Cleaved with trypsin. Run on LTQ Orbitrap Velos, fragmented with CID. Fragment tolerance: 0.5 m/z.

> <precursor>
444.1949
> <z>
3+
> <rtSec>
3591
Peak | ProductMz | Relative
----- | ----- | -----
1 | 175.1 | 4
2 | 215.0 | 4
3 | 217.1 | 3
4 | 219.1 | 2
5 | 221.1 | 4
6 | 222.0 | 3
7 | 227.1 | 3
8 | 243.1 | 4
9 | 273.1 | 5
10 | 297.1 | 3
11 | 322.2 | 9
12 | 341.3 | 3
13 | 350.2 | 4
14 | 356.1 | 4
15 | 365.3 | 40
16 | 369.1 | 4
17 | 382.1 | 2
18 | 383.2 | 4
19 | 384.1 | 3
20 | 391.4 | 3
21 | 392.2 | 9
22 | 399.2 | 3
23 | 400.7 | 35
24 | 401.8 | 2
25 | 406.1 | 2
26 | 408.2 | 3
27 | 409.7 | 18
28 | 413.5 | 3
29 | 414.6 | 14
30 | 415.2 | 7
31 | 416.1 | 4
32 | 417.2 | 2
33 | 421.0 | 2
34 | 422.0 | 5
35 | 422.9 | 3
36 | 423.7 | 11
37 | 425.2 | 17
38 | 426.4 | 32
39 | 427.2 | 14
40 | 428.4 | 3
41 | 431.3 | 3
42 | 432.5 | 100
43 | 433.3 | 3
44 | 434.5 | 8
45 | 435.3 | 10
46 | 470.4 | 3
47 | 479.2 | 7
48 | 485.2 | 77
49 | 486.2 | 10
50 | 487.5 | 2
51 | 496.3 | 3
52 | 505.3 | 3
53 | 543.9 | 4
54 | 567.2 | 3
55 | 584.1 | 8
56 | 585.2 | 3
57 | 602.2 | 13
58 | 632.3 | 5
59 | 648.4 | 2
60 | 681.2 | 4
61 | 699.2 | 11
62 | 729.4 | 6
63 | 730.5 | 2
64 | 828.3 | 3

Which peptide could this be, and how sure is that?
EDENNPFYFR
Estimated confidence: 99%

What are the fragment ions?
y1 at 175.1; a2 at 217.1; y2 at 322.2; y5++ at 365.3; b7-H2O++ at 414.6; b7++ at 423.7; y3 at 485.2; y3 isotope at 486.2; b5-H2O at 584.1; b5-H2O isotope at 585.2; b5 at 602.2; y4 at 632.3; b6-H2O at 681.2; b6 at 699.2; y5 at 729.4; y5 isotope at 730.5; b7-H2O at 828.3

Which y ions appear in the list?
y1, y2, y3, y4 and y5.